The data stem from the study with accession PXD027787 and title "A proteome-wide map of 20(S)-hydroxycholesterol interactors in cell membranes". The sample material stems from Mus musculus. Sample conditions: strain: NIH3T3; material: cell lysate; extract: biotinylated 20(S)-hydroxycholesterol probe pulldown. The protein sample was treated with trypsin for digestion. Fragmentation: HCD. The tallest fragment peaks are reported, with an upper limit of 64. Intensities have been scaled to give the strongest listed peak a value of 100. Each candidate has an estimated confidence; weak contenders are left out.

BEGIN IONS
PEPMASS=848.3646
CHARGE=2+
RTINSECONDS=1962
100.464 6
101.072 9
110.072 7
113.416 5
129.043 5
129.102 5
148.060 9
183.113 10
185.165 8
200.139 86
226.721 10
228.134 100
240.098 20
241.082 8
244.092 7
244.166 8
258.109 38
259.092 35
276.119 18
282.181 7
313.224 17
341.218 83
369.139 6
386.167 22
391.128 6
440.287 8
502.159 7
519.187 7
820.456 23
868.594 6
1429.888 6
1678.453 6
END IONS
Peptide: NILVSDM[Oxidation]EMNEQQE, weak, 50%; or NILVSDMEM[Oxidation]NEQQE, weak, 40%
Too few site-determining ions to place the modification firmly.
Species: Mus musculus
Precursor neutral mass: 1694.715 Da
Marked peaks (first sequence): imm. Q (101.07), y1 (148.06), a2 (200.14), b2 (228.13), internal NE (244.09), y2-H2O (258.11), y2-NH3 (259.09), y2 (276.12), a3 (313.22), b3 (341.22), y3-H2O (386.17), b4 (440.29)